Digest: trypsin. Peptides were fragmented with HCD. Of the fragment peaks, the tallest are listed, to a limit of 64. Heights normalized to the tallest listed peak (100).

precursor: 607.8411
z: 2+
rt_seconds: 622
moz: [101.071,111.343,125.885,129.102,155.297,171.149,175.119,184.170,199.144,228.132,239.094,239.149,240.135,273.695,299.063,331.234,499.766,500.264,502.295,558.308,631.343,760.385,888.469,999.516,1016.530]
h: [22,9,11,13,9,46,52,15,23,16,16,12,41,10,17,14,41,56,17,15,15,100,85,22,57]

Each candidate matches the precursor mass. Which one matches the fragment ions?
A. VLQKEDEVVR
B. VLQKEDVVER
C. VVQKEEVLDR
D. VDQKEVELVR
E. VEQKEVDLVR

VVQKEEVLDR, choice C.

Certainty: 0.99
Peak assignments:
| m/z | ion |
|---|---|
| 101.071 | imm. Q |
| 171.149 | a2 |
| 175.119 | y1 |
| 199.144 | b2 |
| 499.766 | y8-H2O^2 |
| 500.264 | y8-NH3^2 |
| 502.295 | y4 |
| 558.308 | y9^2 |
| 631.343 | y5 |
| 760.385 | y6 |
| 888.469 | y7 |
| 999.516 | y8-NH3 |
| 1016.530 | y8 |